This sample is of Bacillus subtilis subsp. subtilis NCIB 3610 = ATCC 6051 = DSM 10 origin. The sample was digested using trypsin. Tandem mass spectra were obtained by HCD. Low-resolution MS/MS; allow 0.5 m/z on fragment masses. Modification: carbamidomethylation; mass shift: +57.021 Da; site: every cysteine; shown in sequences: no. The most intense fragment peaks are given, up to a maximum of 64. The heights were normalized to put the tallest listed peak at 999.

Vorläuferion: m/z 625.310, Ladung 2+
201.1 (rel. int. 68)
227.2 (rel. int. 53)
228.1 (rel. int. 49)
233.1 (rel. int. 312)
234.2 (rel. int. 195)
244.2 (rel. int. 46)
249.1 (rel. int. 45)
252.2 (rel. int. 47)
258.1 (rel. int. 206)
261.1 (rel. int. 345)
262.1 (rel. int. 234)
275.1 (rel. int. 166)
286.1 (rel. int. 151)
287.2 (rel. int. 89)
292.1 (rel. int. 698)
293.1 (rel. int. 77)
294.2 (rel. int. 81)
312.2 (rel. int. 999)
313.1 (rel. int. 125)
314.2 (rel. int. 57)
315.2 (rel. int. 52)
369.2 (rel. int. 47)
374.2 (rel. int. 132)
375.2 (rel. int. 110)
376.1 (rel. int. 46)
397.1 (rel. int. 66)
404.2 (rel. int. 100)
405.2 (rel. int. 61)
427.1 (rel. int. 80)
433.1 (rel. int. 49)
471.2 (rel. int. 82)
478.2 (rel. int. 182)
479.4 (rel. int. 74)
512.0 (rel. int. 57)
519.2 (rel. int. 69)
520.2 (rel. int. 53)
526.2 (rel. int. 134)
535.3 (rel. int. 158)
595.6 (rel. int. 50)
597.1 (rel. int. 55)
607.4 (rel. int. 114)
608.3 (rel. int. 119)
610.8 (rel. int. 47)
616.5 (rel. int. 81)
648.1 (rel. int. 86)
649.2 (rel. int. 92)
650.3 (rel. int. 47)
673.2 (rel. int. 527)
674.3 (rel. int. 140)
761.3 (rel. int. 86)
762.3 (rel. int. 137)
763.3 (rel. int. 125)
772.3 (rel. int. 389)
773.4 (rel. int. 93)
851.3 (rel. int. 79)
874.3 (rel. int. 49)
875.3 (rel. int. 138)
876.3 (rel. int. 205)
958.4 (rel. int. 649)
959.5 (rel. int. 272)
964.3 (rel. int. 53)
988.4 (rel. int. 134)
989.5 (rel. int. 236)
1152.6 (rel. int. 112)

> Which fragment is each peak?
b(2)-NH3 275.1, b(2) 292.1, y(2)-H2O 294.2, y(2) 312.2, y(3) 427.1, b(3) 478.2, y(4) 526.2, parent-H2O++ 616.5, y(5) 673.2, y(5) iso1 674.3, y(6) 772.3, y(6) iso1 773.4, y(7) 958.4, y(7) iso1 959.5

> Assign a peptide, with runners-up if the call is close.
YQWVFVDHR [near certain]

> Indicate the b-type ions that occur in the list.
b2 and b3.

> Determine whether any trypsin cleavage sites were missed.
Zero missed sites.

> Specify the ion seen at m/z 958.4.
The ion y(7) accounts for m/z 958.4: the last 7 residues (WVFVDHR), charge 1+.

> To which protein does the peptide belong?
AB hydrolase superfamily protein YclE (yclE, P94407), residues 46 to 54.